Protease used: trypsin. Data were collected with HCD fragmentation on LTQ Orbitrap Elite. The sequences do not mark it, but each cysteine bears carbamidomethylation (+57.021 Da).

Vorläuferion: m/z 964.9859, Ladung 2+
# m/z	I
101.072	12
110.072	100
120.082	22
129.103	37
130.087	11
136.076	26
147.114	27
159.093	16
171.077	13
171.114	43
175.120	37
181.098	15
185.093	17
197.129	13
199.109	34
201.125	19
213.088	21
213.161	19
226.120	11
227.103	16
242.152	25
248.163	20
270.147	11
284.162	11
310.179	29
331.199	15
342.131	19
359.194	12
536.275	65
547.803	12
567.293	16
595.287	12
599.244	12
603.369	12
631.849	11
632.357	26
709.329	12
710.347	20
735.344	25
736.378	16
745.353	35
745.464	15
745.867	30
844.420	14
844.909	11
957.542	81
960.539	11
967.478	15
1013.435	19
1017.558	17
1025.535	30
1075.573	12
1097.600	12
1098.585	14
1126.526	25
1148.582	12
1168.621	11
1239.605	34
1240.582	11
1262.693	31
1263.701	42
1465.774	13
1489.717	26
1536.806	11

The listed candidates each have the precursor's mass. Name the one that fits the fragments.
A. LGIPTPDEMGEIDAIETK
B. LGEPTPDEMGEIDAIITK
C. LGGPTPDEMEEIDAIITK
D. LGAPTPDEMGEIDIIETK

Option: D; peptide: LGAPTPDEMGEIDIIETK. The number of matched b and y ions is 3 for A, 4 for B, 3 for C and 11 for D.

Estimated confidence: very high, 99%
Explained peaks:
129.10 y_1-18
130.09 y_1-17
147.11 y_1
171.11 b_2
242.15 b_3
248.16 y_2
359.19 y_3-18
603.37 y_5
745.35 y_13^2
844.42 y_15^2
960.54 y_8
1017.56 y_9
1148.58 y_10
1489.72 y_13